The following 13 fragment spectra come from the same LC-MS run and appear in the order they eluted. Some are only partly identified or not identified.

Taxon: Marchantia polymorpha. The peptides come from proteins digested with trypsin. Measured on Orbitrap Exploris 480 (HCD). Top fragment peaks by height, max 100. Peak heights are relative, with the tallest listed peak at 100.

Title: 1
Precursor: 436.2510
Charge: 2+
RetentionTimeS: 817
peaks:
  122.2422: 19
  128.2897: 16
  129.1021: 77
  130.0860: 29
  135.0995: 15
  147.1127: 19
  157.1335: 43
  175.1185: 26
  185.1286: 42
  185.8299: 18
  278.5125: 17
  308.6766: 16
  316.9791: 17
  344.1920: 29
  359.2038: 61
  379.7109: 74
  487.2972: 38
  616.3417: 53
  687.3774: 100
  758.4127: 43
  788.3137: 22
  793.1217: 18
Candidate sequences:
#1 LAAEKPSR (confidence 0.95)
Mass error: -5.6 ppm
Measured neutral mass: 870.487 Da
Residues the ladder does not order: P6-S7
What each peak is: 157.1335 a2 | 175.1185 y1 | 185.1286 b2 | 308.6766 y5(2+) | 344.1920 y6(2+) | 359.2038 y3 | 379.7109 y7(2+) | 487.2972 y4 | 616.3417 y5 | 687.3774 y6 | 758.4127 y7

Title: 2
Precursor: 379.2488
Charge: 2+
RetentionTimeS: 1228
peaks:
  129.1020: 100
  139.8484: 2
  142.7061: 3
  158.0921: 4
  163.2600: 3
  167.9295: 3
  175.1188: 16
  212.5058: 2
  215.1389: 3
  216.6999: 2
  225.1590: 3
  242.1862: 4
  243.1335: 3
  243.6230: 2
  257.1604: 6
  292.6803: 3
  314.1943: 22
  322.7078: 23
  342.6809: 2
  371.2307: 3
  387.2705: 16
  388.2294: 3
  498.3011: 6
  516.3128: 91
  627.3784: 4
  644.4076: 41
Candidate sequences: unassigned
Measured neutral mass: 756.483 Da

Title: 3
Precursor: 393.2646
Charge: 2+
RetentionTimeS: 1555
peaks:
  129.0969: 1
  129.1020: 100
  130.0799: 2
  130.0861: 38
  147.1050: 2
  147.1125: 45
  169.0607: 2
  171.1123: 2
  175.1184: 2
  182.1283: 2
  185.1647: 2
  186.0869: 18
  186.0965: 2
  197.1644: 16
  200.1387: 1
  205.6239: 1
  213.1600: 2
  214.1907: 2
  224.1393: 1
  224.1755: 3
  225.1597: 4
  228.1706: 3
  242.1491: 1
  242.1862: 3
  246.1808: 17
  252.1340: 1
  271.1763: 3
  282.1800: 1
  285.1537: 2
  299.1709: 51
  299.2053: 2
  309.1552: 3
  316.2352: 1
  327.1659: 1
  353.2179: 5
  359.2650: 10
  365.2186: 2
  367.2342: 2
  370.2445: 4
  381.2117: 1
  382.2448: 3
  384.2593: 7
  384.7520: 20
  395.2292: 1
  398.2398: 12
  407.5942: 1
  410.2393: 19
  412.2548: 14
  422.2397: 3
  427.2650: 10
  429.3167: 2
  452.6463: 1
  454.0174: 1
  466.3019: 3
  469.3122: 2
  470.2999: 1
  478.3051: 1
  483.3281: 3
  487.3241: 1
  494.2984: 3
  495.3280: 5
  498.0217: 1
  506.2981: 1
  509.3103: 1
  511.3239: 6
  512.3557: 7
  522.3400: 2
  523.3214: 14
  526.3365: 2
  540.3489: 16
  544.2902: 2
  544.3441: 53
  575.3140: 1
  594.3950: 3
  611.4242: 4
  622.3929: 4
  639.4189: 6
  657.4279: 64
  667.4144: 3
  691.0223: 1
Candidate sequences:
#1 KLGQLVK (confidence 0.90)
Mass error: -3.1 ppm
Measured neutral mass: 784.515 Da
Residues the ladder does not order: none
What each peak is: 129.1020 y1-H2O | 130.0861 y1-NH3 | 147.1125 y1 | 171.1123 internal LG | 185.1647 internal LV-CO | 186.0869 internal GQ | 205.6239 b4-NH3(2+) | 213.1600 internal LV | 214.1907 a2 | 224.1755 b2-H2O | 225.1597 b2-NH3 | 228.1706 y2-H2O | 242.1491 internal QL | 242.1862 b2 | 246.1808 y2 | 282.1800 b3-NH3 | 299.1709 internal LGQ | 299.2053 b3 | 359.2650 y3 | 384.2593 prec-H2O(2+) | 384.7520 prec-NH3(2+) | 398.2398 internal GQLV | 410.2393 b4-NH3 | 412.2548 internal LGQL | 427.2650 b4 | 469.3122 y4-H2O | 470.2999 y4-NH3 | 487.3241 y4 | 512.3557 a5 | 522.3400 b5-H2O | 523.3214 b5-NH3 | 540.3489 b5 | 544.3441 y5 | 611.4242 a6 | 622.3929 b6-NH3 | 639.4189 b6 | 657.4279 y6

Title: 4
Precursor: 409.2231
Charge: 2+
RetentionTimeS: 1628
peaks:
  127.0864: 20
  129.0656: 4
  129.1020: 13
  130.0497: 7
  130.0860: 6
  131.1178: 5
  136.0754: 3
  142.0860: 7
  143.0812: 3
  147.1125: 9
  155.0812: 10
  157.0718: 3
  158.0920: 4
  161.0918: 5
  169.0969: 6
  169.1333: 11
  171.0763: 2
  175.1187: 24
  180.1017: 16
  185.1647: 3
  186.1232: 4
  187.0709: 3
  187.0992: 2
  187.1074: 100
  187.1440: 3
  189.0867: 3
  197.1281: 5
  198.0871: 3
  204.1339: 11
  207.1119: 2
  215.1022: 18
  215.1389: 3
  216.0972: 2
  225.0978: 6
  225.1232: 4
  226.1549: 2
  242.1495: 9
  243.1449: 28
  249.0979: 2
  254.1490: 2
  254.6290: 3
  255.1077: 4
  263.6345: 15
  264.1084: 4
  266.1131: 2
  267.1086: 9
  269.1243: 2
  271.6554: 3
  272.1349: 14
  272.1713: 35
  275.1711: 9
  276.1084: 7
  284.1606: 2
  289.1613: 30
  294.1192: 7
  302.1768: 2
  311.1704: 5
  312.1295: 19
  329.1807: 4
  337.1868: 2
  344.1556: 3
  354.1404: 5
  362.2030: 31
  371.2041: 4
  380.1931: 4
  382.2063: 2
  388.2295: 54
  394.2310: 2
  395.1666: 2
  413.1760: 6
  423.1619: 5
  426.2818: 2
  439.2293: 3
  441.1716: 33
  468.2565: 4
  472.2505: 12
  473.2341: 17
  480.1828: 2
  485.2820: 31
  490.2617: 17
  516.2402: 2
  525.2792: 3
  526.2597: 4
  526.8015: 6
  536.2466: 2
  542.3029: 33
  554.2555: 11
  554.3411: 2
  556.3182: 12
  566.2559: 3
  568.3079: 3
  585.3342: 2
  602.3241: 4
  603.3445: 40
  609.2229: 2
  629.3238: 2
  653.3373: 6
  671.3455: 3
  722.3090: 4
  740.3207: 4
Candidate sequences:
#1 DVIQSAGK (confidence 0.95)
Mass error: -3.0 ppm
Measured neutral mass: 816.432 Da
Residues the ladder does not order: D1-V2
What each peak is: 129.1020 y1-H2O | 130.0860 y1-NH3 | 147.1125 y1 | 186.1232 y2-H2O | 187.1074 a2 | 198.0871 internal SAG-H2O | 204.1339 y2 | 215.1022 b2 | 216.0972 internal SAG | 275.1711 y3 | 302.1768 y6(2+) | 311.1704 internal IQS-H2O | 329.1807 internal IQS | 344.1556 internal QSAG | 362.2030 y4 | 472.2505 y5-H2O | 473.2341 y5-NH3 | 490.2617 y5 | 585.3342 y6-H2O | 603.3445 y6
Further peaks fit a co-eluting peptide: SSHELEGPVNR (3+), giving 175.1187 y1 | 289.1613 y2 | 312.1295 b3 | 388.2295 y3 | 441.1716 b4 | 485.2820 y4 | 542.3029 y5 | 554.2555 b5 | 671.3455 y6 | 740.3207 b7

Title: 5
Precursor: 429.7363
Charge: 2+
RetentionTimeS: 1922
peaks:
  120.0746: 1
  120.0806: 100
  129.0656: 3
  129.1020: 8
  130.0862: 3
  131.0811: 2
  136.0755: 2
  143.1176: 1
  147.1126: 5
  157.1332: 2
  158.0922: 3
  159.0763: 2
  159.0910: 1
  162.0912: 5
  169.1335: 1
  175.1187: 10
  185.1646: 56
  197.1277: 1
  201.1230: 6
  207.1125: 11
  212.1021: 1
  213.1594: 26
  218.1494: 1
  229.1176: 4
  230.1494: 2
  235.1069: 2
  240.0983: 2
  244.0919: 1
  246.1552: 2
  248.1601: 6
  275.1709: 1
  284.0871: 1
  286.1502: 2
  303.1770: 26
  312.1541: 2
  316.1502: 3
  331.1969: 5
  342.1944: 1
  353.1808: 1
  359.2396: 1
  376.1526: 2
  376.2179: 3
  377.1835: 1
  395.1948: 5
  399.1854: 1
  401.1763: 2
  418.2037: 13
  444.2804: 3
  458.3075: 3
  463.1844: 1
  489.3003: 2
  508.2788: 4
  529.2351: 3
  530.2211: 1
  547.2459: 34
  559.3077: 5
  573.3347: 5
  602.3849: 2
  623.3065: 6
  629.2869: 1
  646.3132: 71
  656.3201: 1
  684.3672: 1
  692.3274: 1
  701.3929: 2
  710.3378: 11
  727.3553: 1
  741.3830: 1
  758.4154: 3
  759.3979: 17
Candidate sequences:
#1 VLVADDAR (confidence 0.85)
Mass error: -3.1 ppm
Measured neutral mass: 857.458 Da
Residues the ladder does not order: A4-D6
What each peak is: 158.0922 y1-NH3 | 175.1187 y1 | 185.1646 a2 | 213.1594 b2 | 246.1552 y2 | 529.2351 y5-H2O | 530.2211 y5-NH3 | 547.2459 y5 | 629.2869 y6-NH3 | 646.3132 y6 | 741.3830 y7-H2O | 759.3979 y7
Further peaks fit a co-eluting peptide: TGQDVLAR (2+), giving 159.0763 b2 | 359.2396 y3 | 458.3075 y4 | 573.3347 y5 | 701.3929 y6 | 758.4154 y7

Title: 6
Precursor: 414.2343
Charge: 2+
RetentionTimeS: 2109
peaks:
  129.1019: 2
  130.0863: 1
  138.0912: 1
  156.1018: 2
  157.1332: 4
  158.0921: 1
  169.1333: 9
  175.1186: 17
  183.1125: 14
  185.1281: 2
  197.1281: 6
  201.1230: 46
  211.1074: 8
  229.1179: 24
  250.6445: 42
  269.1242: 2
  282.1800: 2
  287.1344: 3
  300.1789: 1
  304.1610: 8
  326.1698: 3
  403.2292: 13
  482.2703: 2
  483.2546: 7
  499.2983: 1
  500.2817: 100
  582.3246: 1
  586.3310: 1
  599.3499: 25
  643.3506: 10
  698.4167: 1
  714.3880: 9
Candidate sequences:
#1 EVVPVER (confidence 0.98)
Mass error: -1.0 ppm
Measured neutral mass: 826.454 Da
Residues the ladder does not order: none
What each peak is: 158.0921 y1-NH3 | 169.1333 internal VP-CO | 175.1186 y1 | 197.1281 internal VP | 201.1230 a2 | 211.1074 b2-H2O | 229.1179 b2 | 250.6445 y4(2+) | 287.1344 y2-NH3 | 300.1789 y5(2+) | 304.1610 y2 | 326.1698 internal PVE | 403.2292 y3 | 482.2703 y4-H2O | 483.2546 y4-NH3 | 500.2817 y4 | 582.3246 y5-NH3 | 599.3499 y5 | 698.4167 y6

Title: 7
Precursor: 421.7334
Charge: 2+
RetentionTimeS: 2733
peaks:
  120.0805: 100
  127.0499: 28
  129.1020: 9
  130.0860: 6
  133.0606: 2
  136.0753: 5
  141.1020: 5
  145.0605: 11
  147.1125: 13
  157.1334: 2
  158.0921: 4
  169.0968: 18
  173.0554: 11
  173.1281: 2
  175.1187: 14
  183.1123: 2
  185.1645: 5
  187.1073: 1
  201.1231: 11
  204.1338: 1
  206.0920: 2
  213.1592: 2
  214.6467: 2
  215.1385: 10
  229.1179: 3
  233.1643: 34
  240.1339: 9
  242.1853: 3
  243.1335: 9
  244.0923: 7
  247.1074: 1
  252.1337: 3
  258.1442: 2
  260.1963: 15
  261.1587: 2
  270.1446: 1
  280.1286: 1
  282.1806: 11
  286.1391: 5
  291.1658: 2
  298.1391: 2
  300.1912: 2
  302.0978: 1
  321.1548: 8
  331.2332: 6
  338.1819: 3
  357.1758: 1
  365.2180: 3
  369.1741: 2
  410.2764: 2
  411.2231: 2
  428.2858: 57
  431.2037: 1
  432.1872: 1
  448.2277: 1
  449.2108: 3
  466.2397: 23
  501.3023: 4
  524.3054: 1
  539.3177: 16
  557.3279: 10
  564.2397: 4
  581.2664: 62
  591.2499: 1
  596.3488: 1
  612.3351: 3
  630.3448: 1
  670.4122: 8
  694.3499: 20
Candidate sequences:
#1 GDLEPALK (confidence 0.95)
Mass error: -2.7 ppm
Measured neutral mass: 841.452 Da
Residues the ladder does not order: G1-D2
What each peak is: 129.1020 y1-H2O | 130.0860 y1-NH3 | 145.0605 a2 | 147.1125 y1 | 173.0554 b2 | 214.6467 y4(2+) | 242.1853 y2-H2O | 258.1442 a3 | 260.1963 y2 | 280.1286 internal EPA-H2O | 282.1806 internal PAL | 286.1391 b3 | 298.1391 internal EPA | 331.2332 y3 | 410.2764 y4-H2O | 411.2231 internal LEPA | 428.2858 y4 | 539.3177 y5-H2O | 557.3279 y5 | 670.4122 y6

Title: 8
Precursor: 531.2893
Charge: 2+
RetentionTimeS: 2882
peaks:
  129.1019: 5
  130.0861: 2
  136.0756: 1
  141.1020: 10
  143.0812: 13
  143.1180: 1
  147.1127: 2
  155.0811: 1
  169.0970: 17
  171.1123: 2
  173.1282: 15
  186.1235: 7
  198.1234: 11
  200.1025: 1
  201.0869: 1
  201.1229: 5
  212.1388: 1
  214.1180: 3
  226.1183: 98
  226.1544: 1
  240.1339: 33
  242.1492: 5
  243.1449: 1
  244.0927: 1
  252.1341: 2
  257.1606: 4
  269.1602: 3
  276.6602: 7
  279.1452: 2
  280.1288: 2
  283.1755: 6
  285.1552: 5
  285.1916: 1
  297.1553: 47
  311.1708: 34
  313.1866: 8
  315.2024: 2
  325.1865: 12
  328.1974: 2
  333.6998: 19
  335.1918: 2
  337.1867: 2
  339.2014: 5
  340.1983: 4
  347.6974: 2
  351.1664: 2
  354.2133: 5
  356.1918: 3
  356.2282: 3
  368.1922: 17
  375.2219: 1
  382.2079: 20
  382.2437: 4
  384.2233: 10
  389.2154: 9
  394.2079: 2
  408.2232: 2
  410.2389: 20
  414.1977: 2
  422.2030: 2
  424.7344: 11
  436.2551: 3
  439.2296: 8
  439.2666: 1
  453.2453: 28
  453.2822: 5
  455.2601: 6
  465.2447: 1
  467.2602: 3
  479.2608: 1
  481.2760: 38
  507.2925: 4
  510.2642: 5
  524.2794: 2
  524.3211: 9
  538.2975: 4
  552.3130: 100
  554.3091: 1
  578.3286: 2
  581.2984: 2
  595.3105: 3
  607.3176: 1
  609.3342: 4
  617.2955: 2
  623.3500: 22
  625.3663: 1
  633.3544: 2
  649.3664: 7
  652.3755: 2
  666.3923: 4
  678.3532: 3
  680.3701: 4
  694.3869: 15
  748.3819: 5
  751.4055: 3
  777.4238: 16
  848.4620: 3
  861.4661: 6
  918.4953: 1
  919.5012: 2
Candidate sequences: unidentified
Measured neutral mass: 1060.564 Da

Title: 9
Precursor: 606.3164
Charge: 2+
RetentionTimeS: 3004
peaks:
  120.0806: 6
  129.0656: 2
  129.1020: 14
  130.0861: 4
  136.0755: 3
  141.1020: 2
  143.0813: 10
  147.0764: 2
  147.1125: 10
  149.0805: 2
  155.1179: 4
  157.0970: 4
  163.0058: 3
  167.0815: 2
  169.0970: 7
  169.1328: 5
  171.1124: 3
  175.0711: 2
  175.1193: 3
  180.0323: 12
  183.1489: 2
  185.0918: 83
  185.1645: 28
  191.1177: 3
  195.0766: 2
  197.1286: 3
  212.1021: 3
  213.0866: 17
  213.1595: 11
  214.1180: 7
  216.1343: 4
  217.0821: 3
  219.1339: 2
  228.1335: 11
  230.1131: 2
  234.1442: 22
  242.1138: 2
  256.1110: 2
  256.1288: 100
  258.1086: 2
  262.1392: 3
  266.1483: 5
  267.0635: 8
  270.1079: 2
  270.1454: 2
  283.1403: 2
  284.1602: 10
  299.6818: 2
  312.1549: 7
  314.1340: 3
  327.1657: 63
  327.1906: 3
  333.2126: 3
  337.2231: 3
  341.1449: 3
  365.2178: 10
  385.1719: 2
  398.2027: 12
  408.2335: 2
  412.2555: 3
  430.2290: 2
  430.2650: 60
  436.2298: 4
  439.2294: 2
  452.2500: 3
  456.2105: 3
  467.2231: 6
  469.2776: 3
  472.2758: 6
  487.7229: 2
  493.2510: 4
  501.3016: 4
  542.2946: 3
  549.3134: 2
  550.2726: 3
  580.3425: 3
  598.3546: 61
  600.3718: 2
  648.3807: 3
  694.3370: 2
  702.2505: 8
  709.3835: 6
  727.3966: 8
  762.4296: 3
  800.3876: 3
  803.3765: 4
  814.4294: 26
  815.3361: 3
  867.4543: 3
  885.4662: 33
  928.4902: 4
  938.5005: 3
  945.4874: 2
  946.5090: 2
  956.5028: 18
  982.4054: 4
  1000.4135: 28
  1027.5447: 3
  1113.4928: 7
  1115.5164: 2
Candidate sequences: unknown
Measured neutral mass: 1210.618 Da

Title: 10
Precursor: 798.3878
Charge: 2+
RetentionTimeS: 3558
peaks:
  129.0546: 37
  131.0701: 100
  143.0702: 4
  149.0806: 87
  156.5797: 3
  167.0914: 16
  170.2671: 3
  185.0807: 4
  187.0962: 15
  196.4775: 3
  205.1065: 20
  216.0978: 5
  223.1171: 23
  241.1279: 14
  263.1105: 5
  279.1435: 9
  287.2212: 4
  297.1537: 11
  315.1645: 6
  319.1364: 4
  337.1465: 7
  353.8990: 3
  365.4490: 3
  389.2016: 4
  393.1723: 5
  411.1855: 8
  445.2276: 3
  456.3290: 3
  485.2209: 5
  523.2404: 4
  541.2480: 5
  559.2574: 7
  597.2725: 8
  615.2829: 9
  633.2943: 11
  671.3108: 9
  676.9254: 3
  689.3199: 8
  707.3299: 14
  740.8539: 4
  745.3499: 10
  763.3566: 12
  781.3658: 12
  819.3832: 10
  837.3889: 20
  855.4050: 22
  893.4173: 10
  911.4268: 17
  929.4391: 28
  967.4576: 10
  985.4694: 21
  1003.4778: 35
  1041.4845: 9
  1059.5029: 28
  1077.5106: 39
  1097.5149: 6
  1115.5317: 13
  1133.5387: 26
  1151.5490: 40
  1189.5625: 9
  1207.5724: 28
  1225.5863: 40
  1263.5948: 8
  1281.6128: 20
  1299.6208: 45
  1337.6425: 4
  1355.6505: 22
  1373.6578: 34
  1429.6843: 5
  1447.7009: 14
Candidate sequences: no peptide assigned
Measured neutral mass: 1594.761 Da

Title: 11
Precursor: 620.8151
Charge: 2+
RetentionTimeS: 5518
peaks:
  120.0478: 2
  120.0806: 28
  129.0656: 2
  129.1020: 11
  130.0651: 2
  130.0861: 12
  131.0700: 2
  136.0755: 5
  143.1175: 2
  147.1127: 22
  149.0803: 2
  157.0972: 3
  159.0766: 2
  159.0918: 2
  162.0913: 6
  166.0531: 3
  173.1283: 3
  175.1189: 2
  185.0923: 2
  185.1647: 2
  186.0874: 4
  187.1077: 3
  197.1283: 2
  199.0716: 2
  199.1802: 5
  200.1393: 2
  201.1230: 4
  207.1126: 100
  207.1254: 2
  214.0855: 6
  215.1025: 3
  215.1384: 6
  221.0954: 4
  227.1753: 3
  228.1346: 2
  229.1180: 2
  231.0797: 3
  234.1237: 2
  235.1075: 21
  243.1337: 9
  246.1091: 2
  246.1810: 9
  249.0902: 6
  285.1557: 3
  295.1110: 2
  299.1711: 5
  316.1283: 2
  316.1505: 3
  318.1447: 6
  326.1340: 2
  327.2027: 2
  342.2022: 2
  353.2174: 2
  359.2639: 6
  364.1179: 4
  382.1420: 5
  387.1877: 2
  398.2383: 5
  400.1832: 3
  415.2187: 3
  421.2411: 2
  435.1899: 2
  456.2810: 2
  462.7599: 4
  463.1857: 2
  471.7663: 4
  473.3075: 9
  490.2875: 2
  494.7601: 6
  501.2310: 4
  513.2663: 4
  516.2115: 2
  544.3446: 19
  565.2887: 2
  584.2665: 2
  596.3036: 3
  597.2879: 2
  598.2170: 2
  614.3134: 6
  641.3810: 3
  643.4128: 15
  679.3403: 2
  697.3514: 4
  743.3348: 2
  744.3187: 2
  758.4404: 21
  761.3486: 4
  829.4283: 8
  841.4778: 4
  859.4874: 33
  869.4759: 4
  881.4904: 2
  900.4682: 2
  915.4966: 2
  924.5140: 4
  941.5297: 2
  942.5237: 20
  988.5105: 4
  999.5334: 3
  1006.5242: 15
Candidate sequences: unassigned
Measured neutral mass: 1239.616 Da

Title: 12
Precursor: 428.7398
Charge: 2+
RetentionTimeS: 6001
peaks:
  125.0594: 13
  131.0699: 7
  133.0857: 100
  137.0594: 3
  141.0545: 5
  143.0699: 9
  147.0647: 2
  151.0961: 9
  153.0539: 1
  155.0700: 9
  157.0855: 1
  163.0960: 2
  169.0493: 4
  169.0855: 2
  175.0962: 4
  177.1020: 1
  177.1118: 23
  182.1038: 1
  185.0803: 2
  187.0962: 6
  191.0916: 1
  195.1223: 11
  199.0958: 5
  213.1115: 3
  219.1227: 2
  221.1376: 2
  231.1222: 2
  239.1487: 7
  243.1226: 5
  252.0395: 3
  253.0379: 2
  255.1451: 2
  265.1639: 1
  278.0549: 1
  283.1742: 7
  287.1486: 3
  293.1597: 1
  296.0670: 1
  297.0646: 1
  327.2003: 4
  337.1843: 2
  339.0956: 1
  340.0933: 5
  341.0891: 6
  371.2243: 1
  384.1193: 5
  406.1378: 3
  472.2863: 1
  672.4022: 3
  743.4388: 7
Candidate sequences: no confident match
Measured neutral mass: 855.465 Da

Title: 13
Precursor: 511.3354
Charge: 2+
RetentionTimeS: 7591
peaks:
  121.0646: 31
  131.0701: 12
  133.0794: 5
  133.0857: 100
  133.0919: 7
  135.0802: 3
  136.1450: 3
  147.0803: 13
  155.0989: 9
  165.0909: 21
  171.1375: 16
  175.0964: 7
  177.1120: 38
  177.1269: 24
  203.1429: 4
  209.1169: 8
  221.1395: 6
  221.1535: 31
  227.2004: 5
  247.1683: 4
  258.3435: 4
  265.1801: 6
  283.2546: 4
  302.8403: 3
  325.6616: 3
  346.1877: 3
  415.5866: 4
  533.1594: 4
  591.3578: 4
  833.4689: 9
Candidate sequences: no peptide assigned
Measured neutral mass: 1020.656 Da